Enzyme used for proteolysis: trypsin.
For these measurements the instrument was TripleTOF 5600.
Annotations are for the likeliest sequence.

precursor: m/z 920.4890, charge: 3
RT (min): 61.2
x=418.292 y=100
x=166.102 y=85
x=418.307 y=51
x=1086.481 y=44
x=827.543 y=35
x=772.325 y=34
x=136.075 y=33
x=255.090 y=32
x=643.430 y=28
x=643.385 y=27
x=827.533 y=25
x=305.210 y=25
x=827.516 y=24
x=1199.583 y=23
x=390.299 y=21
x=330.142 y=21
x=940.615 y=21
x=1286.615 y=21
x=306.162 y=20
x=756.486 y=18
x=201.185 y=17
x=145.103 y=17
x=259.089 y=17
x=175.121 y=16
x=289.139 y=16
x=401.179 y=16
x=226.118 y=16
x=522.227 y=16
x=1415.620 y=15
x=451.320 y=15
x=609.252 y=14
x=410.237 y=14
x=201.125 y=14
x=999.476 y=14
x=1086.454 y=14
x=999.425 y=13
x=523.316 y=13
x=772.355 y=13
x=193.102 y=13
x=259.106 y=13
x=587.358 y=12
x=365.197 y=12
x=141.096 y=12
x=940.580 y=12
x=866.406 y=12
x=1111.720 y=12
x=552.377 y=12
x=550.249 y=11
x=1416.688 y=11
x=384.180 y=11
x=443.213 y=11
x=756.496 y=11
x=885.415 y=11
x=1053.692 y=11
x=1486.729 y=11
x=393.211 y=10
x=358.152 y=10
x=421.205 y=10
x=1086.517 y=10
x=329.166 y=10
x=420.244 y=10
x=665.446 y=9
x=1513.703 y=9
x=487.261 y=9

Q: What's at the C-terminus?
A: Arginine (R)

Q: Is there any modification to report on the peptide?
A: Yes. To report: an iTRAQ 8-plex tag on the N-terminus.

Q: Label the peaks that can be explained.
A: y1 175.121, y2 306.162, y4 522.227, y6 772.325, y7 885.415, y7(2+) 443.213, y8 999.476, y9 1086.481, y10 1199.583, y11 1286.615, y12 1415.620, b1 418.292, b4 756.496, b5 827.533, b6 940.615, b7 1053.692, a1 390.299, Y immonium 136.075

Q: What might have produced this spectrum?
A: [+304.2054]-IPQLAIIGYAESLSNLYSSEMR
Conf.: 99%

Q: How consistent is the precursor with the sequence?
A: The theoretical m/z is 920.4912, which gives an error of -2.4 ppm.

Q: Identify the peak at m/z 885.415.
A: The identity of the m/z 885.415 peak is y7: the last 7 residues (LYSSEMR), charge 1+.

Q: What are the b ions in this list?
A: b1, b4, b5, b6 and b7.

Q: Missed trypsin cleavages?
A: Missed sites: 0.